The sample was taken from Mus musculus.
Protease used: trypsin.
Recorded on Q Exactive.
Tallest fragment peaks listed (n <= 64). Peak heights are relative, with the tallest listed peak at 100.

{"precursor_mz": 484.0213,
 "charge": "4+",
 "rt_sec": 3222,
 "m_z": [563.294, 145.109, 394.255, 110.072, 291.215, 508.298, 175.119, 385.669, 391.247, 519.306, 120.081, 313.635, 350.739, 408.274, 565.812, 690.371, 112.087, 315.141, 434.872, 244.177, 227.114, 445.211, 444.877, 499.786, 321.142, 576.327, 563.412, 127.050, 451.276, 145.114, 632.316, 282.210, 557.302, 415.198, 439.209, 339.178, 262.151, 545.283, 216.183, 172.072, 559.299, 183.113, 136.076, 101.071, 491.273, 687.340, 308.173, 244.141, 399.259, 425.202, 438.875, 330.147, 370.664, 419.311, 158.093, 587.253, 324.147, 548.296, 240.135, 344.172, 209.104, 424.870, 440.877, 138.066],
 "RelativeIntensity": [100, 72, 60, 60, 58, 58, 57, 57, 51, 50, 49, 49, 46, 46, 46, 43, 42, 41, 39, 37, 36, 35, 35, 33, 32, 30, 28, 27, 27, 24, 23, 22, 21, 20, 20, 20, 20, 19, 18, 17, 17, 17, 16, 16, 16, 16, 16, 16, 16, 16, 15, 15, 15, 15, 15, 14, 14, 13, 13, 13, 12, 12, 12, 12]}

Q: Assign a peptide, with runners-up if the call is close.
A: {"[+144.1021]-VFQGNLDNNSHK[+144.1021]K[+144.1021]": "99%"}

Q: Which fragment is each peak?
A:
101.071: Q immonium
110.072: H immonium
120.081: F immonium
145.109: whole tag
216.183: a1
244.177: b1
282.210: y2^2+
291.215: y1
350.739: y3^2+
391.247: b2
394.255: y4^2+
451.276: y5^2+
499.786: y6-17^2+
508.298: y6^2+
519.306: b3
548.296: b12^3+
557.302: y7-17^2+
559.299: b4-17
563.412: y2
565.812: y7^2+
576.327: b4
690.371: b5

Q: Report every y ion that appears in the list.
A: y1, y2, y3, y4, y5, y6 and y7.

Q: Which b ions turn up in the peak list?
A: b1, b2, b3, b4, b5 and b12.